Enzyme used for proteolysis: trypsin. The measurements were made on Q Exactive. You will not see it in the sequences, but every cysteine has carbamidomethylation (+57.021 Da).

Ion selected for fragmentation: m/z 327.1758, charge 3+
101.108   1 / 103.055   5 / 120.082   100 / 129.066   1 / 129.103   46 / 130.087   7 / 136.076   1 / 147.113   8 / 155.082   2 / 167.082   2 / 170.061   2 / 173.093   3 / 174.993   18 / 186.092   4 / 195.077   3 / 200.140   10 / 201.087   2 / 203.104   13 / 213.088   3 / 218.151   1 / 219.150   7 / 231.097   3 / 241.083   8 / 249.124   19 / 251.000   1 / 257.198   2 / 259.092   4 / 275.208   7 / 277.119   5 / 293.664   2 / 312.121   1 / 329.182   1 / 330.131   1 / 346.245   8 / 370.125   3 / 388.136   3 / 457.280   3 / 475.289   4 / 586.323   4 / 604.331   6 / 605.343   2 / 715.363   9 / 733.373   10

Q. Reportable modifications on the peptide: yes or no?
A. Negative.

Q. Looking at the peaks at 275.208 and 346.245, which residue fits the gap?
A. gap=71.037; residue=alanine (A); residue mass=71.037

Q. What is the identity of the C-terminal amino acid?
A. Lysine, symbol K.

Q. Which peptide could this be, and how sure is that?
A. VFEEEAKK (almost certain, 99%)

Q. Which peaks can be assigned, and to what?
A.
101.108 immonium K
120.082 immonium F
129.103 y_1-H2O
130.087 y_1-NH3
147.113 y_1
173.093 int(EA-CO)
200.140 int(AK)
201.087 int(EA)
219.150 a_2
231.097 int(EE-CO)
241.083 int(EE-H2O)
249.124 int(FE-CO)
257.198 y_2-H2O
259.092 int(EE)
275.208 y_2
277.119 int(FE)
293.664 y_5-H2O++
312.121 int(EEA-H2O)
329.182 int(EAK)
330.131 int(EEA)
346.245 y_3
370.125 int(EEE-H2O)
388.136 int(EEE)
457.280 y_4-H2O
475.289 y_4
586.323 y_5-H2O
604.331 y_5
715.363 y_6-H2O
733.373 y_6

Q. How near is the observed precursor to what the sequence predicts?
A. The theoretical m/z is 327.1747, which gives an error of +3.4 ppm.